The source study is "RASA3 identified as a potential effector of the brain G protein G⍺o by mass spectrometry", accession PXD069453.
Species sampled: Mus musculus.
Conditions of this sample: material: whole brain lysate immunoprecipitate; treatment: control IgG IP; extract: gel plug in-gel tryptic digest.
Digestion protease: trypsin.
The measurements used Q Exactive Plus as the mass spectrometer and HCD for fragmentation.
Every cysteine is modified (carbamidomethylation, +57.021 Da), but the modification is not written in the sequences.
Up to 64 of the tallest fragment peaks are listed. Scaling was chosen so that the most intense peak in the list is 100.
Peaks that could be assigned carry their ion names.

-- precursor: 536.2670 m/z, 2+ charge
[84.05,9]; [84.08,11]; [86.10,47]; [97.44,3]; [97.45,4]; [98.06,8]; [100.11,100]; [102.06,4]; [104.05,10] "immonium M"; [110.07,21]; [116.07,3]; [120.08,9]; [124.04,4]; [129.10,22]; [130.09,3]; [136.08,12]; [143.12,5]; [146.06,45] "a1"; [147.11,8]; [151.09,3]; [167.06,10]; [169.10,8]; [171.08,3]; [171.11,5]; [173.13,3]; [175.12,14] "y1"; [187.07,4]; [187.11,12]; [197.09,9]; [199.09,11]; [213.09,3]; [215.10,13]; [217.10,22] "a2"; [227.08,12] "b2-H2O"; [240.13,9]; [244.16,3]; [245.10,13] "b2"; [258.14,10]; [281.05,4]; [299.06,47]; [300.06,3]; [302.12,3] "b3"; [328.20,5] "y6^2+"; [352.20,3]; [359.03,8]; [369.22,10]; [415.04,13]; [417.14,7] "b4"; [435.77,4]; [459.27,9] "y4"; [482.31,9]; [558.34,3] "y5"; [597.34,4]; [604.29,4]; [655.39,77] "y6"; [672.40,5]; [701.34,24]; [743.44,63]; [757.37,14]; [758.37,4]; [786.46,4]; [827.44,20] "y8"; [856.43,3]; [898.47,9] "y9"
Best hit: (+26)-M(ox)AGDPVANVR
Est. probability: 0.85
Other possibilities: none
PTMs: an acetaldehyde adduct on the N-terminus and oxidation on M1 | Monoisotopic mass: 1070.5179 Da | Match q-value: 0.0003 | Taxon: Mus musculus | Precursor neutral mass: 1070.519 Da